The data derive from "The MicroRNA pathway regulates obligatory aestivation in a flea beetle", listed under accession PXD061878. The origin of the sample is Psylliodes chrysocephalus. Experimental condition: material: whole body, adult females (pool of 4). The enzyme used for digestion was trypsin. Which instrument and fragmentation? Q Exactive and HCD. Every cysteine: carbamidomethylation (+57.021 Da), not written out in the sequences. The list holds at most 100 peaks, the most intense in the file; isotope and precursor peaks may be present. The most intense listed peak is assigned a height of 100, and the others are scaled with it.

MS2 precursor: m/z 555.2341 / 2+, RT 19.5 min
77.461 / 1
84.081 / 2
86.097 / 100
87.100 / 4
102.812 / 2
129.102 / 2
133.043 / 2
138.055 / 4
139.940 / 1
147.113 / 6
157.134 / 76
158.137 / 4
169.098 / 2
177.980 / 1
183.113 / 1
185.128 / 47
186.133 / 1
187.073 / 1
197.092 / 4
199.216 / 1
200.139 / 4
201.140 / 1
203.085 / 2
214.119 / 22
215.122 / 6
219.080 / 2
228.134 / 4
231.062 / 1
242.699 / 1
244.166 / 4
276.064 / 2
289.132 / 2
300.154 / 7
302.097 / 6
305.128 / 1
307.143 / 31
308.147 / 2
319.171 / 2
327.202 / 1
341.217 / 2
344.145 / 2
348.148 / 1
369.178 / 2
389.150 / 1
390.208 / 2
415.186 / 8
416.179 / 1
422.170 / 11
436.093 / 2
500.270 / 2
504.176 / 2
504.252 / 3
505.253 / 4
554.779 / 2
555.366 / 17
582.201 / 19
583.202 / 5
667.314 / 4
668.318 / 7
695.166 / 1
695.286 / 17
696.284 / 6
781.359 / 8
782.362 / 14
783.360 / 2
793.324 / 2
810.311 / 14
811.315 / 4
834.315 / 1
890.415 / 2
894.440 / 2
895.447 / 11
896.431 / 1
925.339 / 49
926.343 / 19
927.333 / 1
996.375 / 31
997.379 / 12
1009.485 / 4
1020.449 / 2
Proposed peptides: {"LADDLCDCK": "high, 99%"}
PTMs: only the fixed ones
Precursor mass error: +0.7 ppm
Bonds covered: 8 of 8
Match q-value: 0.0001
Ion assignments: 84.081 K-NH3 immonium, 86.097 L/I immonium, 87.100 L/I immonium 13C, 129.102 y1-H2O, 133.043 C(cam) immonium, 147.113 y1, 157.134 a2, 158.137 a2 13C, 185.128 b2, 186.133 b2 13C, 187.073 int(AD), 231.062 int(DD), 276.064 int(CD), 289.132 y2-H2O, 300.154 b3, 302.097 int(ADD), 307.143 y2, 308.147 y2 13C, 344.145 int(DDL), 348.148 y5++, 389.150 int(DLC), 415.186 b4, 422.170 y3, 436.093 int(CDC), 504.176 int(DDLC), 582.201 y4, 583.202 y4 13C, 695.286 y5, 696.284 y5 13C, 810.311 y6, 811.315 y6 13C, 925.339 y7, 926.343 y7 13C, 996.375 y8, 997.379 y8 13C